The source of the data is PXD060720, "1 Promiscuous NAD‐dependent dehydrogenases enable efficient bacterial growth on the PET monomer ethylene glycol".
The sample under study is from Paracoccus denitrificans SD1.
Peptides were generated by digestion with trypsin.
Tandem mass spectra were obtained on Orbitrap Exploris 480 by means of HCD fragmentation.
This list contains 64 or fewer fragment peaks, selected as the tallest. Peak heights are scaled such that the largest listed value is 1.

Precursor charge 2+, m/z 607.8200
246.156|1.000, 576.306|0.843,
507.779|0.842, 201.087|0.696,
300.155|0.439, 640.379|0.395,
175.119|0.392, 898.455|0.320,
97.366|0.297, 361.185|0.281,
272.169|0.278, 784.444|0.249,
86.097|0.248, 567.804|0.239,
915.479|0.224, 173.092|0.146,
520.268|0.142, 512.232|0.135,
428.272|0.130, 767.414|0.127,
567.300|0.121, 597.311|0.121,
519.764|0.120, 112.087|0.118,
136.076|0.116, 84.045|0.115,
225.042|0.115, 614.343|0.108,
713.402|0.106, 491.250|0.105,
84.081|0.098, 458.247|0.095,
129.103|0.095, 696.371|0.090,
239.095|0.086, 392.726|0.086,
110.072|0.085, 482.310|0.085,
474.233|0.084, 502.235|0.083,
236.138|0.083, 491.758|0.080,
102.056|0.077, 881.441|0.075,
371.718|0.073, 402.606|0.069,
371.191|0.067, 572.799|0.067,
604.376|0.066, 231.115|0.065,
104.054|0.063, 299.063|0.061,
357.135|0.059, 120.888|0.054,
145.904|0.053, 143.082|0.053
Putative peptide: AEVMAVGERPR, probability 99%
Modifications: none
Molecular formula: C50H87N17O16S
Theoretical neutral mass: 1213.6237 Da
Precursor mass error: +1.4 ppm
Share of listed intensity explained: 47%
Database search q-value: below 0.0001
Precursor neutral mass: 1213.625 Da
Stretches of unproven order: A1-E2, G7-E8
Peak assignments:
246.156|1.000 = unassigned, 576.306|0.843 = unassigned,
507.779|0.842 = y9^2, 201.087|0.696 = b2,
300.155|0.439 = b3, 640.379|0.395 = unassigned,
175.119|0.392 = y1, 898.455|0.320 = y8-17,
97.366|0.297 = unassigned, 361.185|0.281 = unassigned,
272.169|0.278 = y2, 784.444|0.249 = y7,
86.097|0.248 = unassigned, 567.804|0.239 = unassigned,
915.479|0.224 = y8, 173.092|0.146 = a2,
520.268|0.142 = unassigned, 512.232|0.135 = unassigned,
428.272|0.130 = y3, 767.414|0.127 = y7-17,
567.300|0.121 = unassigned, 597.311|0.121 = y5-17,
519.764|0.120 = unassigned, 112.087|0.118 = R-17 immonium,
136.076|0.116 = unassigned, 84.045|0.115 = E-18 immonium,
225.042|0.115 = unassigned, 614.343|0.108 = y5,
713.402|0.106 = y6, 491.250|0.105 = unassigned,
84.081|0.098 = unassigned, 458.247|0.095 = y8^2,
129.103|0.095 = unassigned, 696.371|0.090 = y6-17,
239.095|0.086 = unassigned, 392.726|0.086 = y7^2,
110.072|0.085 = unassigned, 482.310|0.085 = unassigned,
474.233|0.084 = unassigned, 502.235|0.083 = b5,
236.138|0.083 = unassigned, 491.758|0.080 = unassigned,
102.056|0.077 = E immonium, 881.441|0.075 = unassigned,
371.718|0.073 = unassigned, 402.606|0.069 = unassigned,
371.191|0.067 = unassigned, 572.799|0.067 = unassigned,
604.376|0.066 = unassigned, 231.115|0.065 = int. VM,
104.054|0.063 = M immonium, 299.063|0.061 = unassigned,
357.135|0.059 = unassigned, 120.888|0.054 = unassigned,
145.904|0.053 = unassigned, 143.082|0.053 = unassigned